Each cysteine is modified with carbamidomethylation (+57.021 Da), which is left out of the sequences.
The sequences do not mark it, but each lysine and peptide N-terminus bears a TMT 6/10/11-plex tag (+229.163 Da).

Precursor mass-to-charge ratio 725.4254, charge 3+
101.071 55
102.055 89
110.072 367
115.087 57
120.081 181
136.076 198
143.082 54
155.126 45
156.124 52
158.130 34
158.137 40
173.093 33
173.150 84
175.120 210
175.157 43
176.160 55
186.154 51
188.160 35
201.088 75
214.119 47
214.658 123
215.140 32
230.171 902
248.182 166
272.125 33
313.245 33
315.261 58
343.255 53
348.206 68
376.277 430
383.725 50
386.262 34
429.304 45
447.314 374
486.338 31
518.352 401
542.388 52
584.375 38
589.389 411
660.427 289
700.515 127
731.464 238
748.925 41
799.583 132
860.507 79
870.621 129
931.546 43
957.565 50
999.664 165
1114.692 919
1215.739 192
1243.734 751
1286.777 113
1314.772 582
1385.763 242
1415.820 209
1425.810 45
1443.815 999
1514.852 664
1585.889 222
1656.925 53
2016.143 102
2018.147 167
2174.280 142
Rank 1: IKVAEDEAEAAAAAK
Match probability: 99%
Other possibilities: none
Precursor error: -0.9 ppm; Matched intensity: 78%; Cleavages seen: 14 of 14; Protein match: Amino acid transporter heavy chain SLC3A2 (SLC3A2, P08195); Location: 146-160; Taxon: Homo sapiens; Residues whose order the peaks leave open: none
Peak annotations:
ion	m/z
y1+	376.277
y2+	447.314
y3+	518.352
y4+	589.389
y5+	660.427
y6+	731.464
y7+	860.507
y8+	931.546
b1+	343.255
b2+	700.515
b3+	799.583
b4+	870.621
b5+	999.664
b6+	1114.692
b7+	1243.734
b8+	1314.772
b9+	1443.815
b10+	1514.852
b11+	1585.889
b12+	1656.925
y2-H2O+	429.304
b9-H2O+	1425.810
b10-H2O++	748.925
a1+	315.261
a7+	1215.739
a8+	1286.777
a9+	1415.820
precursor+	2174.280
internal-AA-CO	115.087
internal-AA	143.082
internal-AE-CO	173.093
internal-AE	201.088
internal-AAA	214.119
internal-AEA	272.125
imm. E	102.055
intact tag	230.171

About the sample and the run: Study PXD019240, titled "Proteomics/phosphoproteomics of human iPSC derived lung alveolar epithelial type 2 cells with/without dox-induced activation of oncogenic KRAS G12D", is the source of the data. Organism: Homo sapiens. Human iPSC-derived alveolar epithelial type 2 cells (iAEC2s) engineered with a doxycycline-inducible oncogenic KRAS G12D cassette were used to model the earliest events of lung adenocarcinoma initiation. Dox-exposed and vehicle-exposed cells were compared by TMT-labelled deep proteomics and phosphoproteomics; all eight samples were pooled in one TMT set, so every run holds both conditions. Conditions of this sample: strain: iPSC line with NKX2-1 GFP and SFTPC tdTomato reporters; material: iPSC-derived alveolar epithelial type 2 cells; genotype: doxycycline-inducible KRAS G12D in AAVS1; extract: whole proteome; tmt mix: doxycycline vs vehicle. Digestion of the proteins employed trypsin. Spectrometer: Q Exactive HF-X. Charge deconvolution was applied to those fragments whose charge was readable.